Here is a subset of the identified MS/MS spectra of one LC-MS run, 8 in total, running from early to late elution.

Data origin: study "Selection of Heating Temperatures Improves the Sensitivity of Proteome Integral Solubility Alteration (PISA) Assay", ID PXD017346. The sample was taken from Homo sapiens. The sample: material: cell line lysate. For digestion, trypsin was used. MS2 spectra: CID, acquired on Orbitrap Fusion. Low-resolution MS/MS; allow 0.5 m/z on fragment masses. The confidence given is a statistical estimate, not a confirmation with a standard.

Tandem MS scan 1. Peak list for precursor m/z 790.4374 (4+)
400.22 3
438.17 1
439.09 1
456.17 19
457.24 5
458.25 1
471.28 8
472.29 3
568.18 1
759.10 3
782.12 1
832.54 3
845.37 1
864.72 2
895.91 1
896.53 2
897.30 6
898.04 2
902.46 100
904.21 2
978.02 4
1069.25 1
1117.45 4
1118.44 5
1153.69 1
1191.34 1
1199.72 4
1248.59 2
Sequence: (tmt)-GLAPPPPTSASPSLLSNRPPPPARDPPSR (prob. 90%)
Peak labels:
  456.17 y4
  400.22 b2
  471.28 b3
  1118.44 b10
  457.24 y4 isotope
  472.29 b3 isotope

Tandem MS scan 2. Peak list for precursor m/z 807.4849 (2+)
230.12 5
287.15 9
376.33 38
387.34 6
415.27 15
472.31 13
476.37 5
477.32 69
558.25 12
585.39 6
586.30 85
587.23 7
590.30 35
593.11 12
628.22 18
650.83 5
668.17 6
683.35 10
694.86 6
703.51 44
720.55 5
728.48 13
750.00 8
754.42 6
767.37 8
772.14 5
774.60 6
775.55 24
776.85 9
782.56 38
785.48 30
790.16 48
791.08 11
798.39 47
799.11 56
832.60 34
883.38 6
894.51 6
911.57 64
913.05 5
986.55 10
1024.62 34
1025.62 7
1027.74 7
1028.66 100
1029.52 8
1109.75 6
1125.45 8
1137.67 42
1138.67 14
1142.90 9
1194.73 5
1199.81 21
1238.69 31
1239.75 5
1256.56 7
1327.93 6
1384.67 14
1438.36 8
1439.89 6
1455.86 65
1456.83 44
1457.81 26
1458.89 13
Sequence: (tmt)-GQGNPVELITK(tmt) (prob. 99%)
Peak labels:
  376.33 y1
  477.32 y2
  590.30 y3
  703.51 y4
  832.60 y5
  1028.66 y7
  1142.90 y8
  1199.81 y9
  1327.93 y10
  287.15 b1
  415.27 b2
  472.31 b3
  586.30 b4
  683.35 b5
  782.56 b6
  911.57 b7
  1024.62 b8
  1137.67 b9
  1238.69 b10
  894.51 b7-NH3
  387.34 a2
  558.25 a4
  754.42 a6
  1109.75 a9
  798.39 parent-H2O++
  587.23 b4 isotope
  1025.62 b8 isotope
  1029.52 y7 isotope
  1138.67 b9 isotope
  1239.75 b10 isotope

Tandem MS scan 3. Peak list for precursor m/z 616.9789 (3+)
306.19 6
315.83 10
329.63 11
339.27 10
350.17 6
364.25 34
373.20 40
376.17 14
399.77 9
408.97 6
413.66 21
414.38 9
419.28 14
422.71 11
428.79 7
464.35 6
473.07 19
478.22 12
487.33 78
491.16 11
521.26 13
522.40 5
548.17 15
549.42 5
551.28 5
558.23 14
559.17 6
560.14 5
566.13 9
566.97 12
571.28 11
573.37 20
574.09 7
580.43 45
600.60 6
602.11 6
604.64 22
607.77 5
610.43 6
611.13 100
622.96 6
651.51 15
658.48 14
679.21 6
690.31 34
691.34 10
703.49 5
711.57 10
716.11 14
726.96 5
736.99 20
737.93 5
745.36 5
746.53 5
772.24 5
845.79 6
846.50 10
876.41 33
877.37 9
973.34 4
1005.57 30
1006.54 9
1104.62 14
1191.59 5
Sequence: (tmt)-YQHSVEWAAELMR (prob. 99%)
Peak labels:
  306.19 y2
  419.28 y3
  548.17 y4
  690.31 y6
  876.41 y7
  1005.57 y8
  1104.62 y9
  1191.59 y10
  521.26 b2
  658.48 b3
  329.63 b3++
  745.36 b4
  373.20 b4++
  422.71 b5++
  973.34 b6
  487.33 b6++
  580.43 b7++
  651.51 b9++
  716.11 b10++
  478.22 b6-H2O++
  571.28 b7-H2O++
  611.13 parent-H2O+++
  522.40 b2 isotope
  691.34 y6 isotope
  877.37 y7 isotope
  1006.54 y8 isotope

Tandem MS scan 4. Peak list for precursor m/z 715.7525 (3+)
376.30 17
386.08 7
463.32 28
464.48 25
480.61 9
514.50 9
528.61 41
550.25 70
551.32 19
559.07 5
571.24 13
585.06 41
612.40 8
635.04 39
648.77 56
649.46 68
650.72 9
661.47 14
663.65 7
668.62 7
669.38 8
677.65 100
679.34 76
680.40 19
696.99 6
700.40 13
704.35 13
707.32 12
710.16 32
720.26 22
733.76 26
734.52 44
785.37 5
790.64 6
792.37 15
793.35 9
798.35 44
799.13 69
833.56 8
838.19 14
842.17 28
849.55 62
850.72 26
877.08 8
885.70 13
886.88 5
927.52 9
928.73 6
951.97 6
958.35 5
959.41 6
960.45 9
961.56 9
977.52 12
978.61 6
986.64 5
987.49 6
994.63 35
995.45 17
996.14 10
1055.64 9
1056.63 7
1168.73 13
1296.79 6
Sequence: (tmt)-RLLWEQLQGLESSK(tmt) (prob. 99%)
Peak labels:
  376.30 y1
  463.32 y2
  550.25 y3
  679.34 y4
  792.37 y5
  849.55 y6
  977.52 y7
  386.08 b1
  612.40 b3
  927.52 b5
  1055.64 b6
  528.61 b6++
  1168.73 b7
  585.06 b7++
  1296.79 b8
  648.77 b8++
  677.65 b9++
  733.76 b10++
  842.17 b12++
  885.70 b13++
  959.41 y7-H2O
  960.45 y7-NH3
  798.35 b11++ or b4
  551.32 y3 isotope
  680.40 y4 isotope
  793.35 y5 isotope
  850.72 y6 isotope
  978.61 y7 isotope
  1056.63 b6 isotope

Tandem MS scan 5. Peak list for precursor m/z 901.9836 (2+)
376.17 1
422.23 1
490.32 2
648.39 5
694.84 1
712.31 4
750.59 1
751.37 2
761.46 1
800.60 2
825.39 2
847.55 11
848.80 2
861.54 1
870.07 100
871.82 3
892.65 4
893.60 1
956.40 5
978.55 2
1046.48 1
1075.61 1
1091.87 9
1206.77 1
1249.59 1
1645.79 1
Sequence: (tmt)-GYM(ox)DLMPFINK(tmt) (prob. 99%)
Peak labels:
  376.17 y1
  490.32 y2
  847.55 y5
  978.55 y6
  1091.87 y7
  712.31 b4
  825.39 b5
  956.40 b6
  422.23 a2

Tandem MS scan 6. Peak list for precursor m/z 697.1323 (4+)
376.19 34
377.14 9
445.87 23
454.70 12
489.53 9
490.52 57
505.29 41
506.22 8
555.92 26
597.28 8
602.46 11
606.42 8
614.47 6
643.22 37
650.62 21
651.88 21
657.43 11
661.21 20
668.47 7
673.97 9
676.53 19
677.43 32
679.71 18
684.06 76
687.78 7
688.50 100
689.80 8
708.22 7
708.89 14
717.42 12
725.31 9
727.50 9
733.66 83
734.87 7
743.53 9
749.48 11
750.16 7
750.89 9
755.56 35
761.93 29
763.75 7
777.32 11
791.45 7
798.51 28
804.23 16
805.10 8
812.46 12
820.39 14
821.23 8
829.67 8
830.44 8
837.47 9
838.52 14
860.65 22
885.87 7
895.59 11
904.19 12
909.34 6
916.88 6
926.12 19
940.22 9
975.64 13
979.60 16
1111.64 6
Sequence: (tmt)-DSIYSLAMNQLGTIIVSGSTEK(tmt) (prob. 90%)
Peak labels:
  376.19 y1
  505.29 y2
  606.42 y3
  837.47 y6
  661.21 y11++
  717.42 y12++
  838.52 y14++
  904.19 y15++
  708.22 b4
  979.60 b7
  490.52 b7++
  733.66 b11++
  761.93 b12++
  812.46 b13++
  820.39 y6-NH3
  777.32 b5-H2O
  377.14 y1 isotope
  506.22 y2 isotope
  821.23 y6-NH3 isotope

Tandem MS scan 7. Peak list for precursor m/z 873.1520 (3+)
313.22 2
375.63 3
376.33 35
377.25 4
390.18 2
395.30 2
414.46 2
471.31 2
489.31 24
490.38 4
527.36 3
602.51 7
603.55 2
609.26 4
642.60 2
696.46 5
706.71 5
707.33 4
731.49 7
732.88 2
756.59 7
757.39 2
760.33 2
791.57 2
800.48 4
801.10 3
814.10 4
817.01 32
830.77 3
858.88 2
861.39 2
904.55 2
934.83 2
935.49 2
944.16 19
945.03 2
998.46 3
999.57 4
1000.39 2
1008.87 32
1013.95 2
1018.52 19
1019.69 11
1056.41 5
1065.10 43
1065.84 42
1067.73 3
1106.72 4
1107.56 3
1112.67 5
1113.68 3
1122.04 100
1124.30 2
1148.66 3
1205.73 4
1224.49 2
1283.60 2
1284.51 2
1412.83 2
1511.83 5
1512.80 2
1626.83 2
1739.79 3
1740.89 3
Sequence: (tmt)-ALLSSSDDPPAEVDIFELLK(tmt) (prob. 99%)
Peak labels:
  376.33 y1
  489.31 y2
  602.51 y3
  731.49 y4
  1106.72 y7
  1205.73 y8
  800.48 y12++
  414.46 b2
  527.36 b3
  1018.52 b8
  1283.60 b11
  642.60 b11++
  1412.83 b12
  1511.83 b13
  756.59 b13++
  1626.83 b14
  814.10 b14++
  1739.79 b15
  944.16 b16++
  1008.87 b17++
  1065.10 b18++
  1122.04 b19++
  471.31 y2-H2O
  999.57 b17-H2O++
  1112.67 b19-H2O++
  377.25 y1 isotope
  490.38 y2 isotope
  1019.69 b8 isotope
  1107.56 y7 isotope
  1284.51 b11 isotope
  1512.80 b13 isotope
  1740.89 b15 isotope

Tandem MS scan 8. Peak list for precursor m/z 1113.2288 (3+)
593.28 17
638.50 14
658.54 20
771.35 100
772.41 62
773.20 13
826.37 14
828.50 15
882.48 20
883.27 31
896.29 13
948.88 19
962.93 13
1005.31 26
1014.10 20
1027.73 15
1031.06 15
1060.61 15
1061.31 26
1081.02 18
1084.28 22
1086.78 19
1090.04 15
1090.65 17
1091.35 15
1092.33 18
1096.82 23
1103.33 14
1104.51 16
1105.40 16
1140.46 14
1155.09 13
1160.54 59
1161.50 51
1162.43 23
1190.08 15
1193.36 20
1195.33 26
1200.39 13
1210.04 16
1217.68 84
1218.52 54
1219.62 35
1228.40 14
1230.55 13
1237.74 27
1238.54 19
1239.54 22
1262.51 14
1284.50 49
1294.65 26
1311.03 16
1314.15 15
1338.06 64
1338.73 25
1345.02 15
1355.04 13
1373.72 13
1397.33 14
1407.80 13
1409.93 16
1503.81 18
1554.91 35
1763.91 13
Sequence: (tmt)-LAEDLPPNTLDELIDELGGPENVAEMTGR (prob. 90%)
Peak labels:
  593.28 y5
  1103.33 y10
  1160.54 y11
  1217.68 y12
  1284.50 y24++
  658.54 b4
  771.35 b5
  1763.91 b14
  882.48 b14++
  1061.31 b17++
  1090.04 b18++
  1338.06 b23++
  772.41 b5 isotope
  1161.50 y11 isotope
  1218.52 y12 isotope